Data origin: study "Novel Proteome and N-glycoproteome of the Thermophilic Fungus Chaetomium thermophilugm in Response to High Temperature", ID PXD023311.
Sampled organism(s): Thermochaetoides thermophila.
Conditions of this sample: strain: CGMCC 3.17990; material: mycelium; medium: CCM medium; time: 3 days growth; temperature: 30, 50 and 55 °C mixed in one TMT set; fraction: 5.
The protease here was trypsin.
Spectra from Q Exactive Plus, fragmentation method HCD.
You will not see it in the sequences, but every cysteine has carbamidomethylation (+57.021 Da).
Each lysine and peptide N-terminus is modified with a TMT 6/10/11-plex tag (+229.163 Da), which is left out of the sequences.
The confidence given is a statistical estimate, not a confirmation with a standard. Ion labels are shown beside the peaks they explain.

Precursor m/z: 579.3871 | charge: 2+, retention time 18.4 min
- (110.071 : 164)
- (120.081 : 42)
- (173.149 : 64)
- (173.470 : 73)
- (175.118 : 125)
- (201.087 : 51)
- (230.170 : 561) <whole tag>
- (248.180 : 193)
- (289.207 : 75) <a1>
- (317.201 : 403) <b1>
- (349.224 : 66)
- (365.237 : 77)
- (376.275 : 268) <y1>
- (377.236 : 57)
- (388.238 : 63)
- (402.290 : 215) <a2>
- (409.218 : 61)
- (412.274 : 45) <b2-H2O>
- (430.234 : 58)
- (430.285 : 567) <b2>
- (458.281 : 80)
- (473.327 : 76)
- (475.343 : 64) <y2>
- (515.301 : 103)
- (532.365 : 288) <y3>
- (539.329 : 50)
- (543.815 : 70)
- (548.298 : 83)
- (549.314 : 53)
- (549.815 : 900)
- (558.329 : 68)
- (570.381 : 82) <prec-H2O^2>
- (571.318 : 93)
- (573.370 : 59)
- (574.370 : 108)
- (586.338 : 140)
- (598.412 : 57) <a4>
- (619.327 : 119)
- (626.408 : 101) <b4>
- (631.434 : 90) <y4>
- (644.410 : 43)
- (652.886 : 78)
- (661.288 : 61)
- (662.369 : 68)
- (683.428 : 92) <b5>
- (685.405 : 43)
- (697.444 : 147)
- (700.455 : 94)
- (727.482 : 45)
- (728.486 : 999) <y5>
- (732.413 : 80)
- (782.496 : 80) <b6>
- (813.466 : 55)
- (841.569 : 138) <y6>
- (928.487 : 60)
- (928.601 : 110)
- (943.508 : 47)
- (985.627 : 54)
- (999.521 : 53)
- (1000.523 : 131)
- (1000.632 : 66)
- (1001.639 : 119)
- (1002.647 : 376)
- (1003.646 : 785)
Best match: SLPVGVK
P(correct): 99%
Formula: C48[13C]8H98N10[15N]2O13
Error: +1.0 ppm
Matched intensity: 42%
Bonds covered: 6 of 6
Measured neutral mass: 1156.760 Da